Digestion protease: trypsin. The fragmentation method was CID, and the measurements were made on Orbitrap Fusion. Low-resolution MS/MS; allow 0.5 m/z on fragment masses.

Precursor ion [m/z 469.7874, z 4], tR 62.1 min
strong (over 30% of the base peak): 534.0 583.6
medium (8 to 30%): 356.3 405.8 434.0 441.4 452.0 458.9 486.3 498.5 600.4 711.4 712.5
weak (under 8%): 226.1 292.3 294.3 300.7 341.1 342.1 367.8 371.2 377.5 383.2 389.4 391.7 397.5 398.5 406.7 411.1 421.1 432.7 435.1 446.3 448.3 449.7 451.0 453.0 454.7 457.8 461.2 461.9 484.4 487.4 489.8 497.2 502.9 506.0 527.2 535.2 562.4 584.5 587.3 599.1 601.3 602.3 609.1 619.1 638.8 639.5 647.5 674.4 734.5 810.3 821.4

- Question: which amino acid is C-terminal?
  The residue is arginine (R).

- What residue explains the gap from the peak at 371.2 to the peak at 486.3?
  Delta = 115.1; match: aspartate (D) (residue mass 115.0).

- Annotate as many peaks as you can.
  484.4 y4 | 434.0 y7++ | 498.5 y8++ | 534.0 y9++ | 371.2 b3 | 486.3 b4 | 711.4 b6 | 405.8 b7++ | 441.4 b8++ | 356.3 b6++ or y9+++ | 583.6 y10++ or y15+++ | 487.4 b4 isotope | 712.5 b6 isotope

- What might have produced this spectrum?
    KLEDPQVAELLRPLVR, 0.99

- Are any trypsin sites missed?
  Yes: after K1 (1 in all).

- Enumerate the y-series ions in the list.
  y4, y7, y8 and y9.

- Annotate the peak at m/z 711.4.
  The ion at m/z 711.4 is b6, corresponding to the first 6 residues (KLEDPQ), charge 1+.

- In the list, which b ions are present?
  b3, b4, b6, b7 and b8.